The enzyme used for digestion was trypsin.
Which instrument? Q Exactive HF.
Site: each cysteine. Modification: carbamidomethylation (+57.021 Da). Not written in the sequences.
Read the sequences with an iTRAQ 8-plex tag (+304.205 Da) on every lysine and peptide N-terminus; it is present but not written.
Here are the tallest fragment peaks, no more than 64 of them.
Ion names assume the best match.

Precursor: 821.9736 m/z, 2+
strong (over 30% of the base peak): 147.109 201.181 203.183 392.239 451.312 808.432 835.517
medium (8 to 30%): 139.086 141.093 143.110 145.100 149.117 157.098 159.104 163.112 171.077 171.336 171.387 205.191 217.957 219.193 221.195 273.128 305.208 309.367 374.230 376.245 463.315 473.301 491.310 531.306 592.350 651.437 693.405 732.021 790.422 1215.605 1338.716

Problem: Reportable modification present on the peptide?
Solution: No, none.

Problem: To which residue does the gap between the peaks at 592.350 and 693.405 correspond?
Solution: Difference 101.055, in line with threonine (T) (residue mass 101.048).

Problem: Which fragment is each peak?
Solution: 451.312 y1 +K, 651.437 y3 +SL, 835.517 y5 +PS, 392.239 b1 +S, 491.310 b2 +V, 592.350 b3 +T, 693.405 b4 +T, 808.432 b5 +D, 473.301 b2-H2O, 790.422 b5-H2O, 463.315 a2

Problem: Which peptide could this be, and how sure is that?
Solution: SVTTDPSSLK - 99%

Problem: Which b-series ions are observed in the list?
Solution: b1, b2, b3, b4 and b5.